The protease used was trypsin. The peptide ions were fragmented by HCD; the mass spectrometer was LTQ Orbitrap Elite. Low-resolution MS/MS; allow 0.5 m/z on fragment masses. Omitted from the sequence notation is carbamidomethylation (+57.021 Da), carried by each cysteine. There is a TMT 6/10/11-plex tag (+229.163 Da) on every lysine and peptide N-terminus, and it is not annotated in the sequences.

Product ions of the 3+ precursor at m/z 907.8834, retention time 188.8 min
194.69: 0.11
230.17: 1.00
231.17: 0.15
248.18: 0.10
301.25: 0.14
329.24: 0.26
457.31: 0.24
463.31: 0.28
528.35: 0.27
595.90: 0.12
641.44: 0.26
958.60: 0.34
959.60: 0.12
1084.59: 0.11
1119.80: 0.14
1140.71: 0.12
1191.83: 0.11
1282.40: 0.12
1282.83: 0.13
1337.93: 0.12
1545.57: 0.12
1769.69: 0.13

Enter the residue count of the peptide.
19 residues.

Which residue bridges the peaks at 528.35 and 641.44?
The gap equals 113.09 and corresponds to leucine or isoleucine (L/I), which has a residue mass of 113.08.

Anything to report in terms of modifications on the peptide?
No modifications to list.

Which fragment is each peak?
a1 (301.25), b1 (329.24), b2 (457.31), y2 (463.31), b3 (528.35), y7(2+) (595.90), b4 (641.44), b7 (958.60), b7 M+1 (959.60), y6 (1119.80), b9-H2O (1140.71), y8 (1337.93)

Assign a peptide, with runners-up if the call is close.
VQALTTDISLIFAALKDSK
Probability correct: 99%

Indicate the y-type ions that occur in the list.
y2, y6, y7 and y8.

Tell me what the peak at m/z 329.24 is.
Peak m/z 329.24 -> b1: the first residue (V), charge 1+.

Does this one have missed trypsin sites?
Uncut after K16; total 1.